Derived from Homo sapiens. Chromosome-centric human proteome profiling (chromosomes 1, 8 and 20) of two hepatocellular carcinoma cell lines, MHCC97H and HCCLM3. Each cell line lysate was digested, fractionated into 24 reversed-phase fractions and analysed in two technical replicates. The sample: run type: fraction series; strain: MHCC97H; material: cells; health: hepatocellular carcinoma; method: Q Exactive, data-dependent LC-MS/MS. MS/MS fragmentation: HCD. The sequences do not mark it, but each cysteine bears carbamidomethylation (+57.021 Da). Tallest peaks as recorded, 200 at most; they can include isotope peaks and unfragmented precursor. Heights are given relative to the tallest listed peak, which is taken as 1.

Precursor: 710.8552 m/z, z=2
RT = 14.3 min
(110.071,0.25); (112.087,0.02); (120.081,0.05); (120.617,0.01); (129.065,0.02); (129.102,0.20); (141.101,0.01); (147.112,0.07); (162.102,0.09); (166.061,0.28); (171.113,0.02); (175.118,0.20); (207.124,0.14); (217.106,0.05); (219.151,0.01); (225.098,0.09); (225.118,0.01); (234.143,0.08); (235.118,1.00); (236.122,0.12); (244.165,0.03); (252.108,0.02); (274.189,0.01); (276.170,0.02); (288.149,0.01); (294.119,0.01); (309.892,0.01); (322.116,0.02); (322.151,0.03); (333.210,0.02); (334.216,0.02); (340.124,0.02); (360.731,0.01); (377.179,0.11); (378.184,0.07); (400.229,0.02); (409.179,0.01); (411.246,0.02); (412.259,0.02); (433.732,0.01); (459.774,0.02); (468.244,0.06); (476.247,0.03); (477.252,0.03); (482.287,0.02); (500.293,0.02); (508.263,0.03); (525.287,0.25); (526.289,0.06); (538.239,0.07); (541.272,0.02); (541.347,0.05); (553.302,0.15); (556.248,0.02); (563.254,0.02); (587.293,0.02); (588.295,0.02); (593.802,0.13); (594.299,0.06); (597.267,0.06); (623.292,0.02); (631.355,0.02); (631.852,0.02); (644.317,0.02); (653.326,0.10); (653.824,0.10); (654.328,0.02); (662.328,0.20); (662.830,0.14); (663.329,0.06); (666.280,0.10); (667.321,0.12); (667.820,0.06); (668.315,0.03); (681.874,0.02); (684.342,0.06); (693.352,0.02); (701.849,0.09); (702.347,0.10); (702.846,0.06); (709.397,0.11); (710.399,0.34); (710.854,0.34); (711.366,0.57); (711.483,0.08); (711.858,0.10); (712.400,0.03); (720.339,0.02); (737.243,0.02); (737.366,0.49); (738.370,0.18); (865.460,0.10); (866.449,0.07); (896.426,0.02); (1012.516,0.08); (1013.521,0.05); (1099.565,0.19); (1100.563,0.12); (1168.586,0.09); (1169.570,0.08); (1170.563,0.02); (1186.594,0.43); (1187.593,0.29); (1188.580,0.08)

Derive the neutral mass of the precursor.
From (m/z − 1.00728) × 2 we get 1419.696 Da.

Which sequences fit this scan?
{"PHSSFKPDNHVR": "99%"}

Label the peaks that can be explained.
mz,ion
110.07,imm H
112.09,imm R-NH3
120.08,imm F
175.12,y1
207.12,a2
217.11,b2-H2O
225.10,HS internal
235.12,b2
236.12,b2 iso1
252.11,NH internal
274.19,y2
276.17,FK internal
322.15,b3
409.18,b4
411.25,y3
508.26,y4-NH3
525.29,y4
526.29,y4 iso1
538.24,b5-H2O
541.27,y9-H2O^2
556.25,b5
563.25,PDNHV internal
593.80,y10^2
594.30,y10^2 iso1
623.29,y5-NH3
653.33,y11-H2O^2
653.82,y11-NH3^2
654.33,y11-NH3^2 iso1
662.33,y11^2
662.83,y11^2 iso1
663.33,y11^2 iso2
667.32,b6-NH3
684.34,b6
701.85,precursor-H2O^2
702.35,precursor-NH3^2
702.85,precursor-NH3^2 iso1
710.85,precursor^2
720.34,y6-NH3
737.37,y6
738.37,y6 iso1
865.46,y7
896.43,b8
1012.52,y8
1013.52,y8 iso1
1099.57,y9
1100.56,y9 iso1
1168.59,y10-H2O
1169.57,y10-NH3
1170.56,y10-NH3 iso1
1186.59,y10
1187.59,y10 iso1